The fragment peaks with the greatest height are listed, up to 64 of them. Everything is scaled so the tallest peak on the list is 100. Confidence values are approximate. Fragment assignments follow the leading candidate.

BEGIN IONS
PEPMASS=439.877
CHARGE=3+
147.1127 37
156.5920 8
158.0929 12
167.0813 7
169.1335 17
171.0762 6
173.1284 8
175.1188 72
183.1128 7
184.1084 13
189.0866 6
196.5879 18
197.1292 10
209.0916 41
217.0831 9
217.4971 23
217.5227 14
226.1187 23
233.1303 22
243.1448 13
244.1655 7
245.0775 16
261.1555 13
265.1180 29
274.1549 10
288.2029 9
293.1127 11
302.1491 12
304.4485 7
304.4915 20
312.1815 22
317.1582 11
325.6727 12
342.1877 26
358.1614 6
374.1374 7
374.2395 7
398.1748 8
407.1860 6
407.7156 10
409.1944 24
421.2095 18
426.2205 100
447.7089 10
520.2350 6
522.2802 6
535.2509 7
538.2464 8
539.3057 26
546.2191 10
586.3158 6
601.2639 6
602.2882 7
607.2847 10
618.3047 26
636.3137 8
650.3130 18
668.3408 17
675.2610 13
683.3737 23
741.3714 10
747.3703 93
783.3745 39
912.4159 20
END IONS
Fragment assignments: 175.12 -> y1 +R, 312.18 -> y2 +H, 156.59 -> y2(2+), 426.22 -> y3 +N, 539.31 -> y4 +I, 668.34 -> y5 +E, 783.37 -> y6 +D, 912.42 -> y7 +E, 538.25 -> y8(2+) +Y, 602.29 -> y9(2+) +K, 243.14 -> b2 +NK, 535.25 -> b4 +YE, 158.09 -> y1-NH3, 409.19 -> y3-NH3, 522.28 -> y4-NH3, 325.67 -> y5-H2O(2+), 447.71 -> y7-H2O(2+), 226.12 -> b2-NH3, 358.16 -> internal DEI, 421.21 -> internal KYE
What it could be:
- NKYEDEINHR [very high, 99%]
Calculated mass: 1316.6109 Da; Bonds covered: 9 of 9; From protein: Keratin, type II cytoskeletal 7 (KRT7, P08729); Location: 178-187; Species: Homo sapiens; Measured neutral mass: 1316.609 Da; Order taken from the database: none

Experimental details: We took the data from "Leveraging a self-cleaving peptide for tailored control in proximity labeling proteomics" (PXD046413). Organism(s): Homo sapiens. Protease used: trypsin. Instrument of acquisition: Q Exactive HF. The peak lists were processed by MaxQuant, which moves fragments of known charge to their 1+ m/z.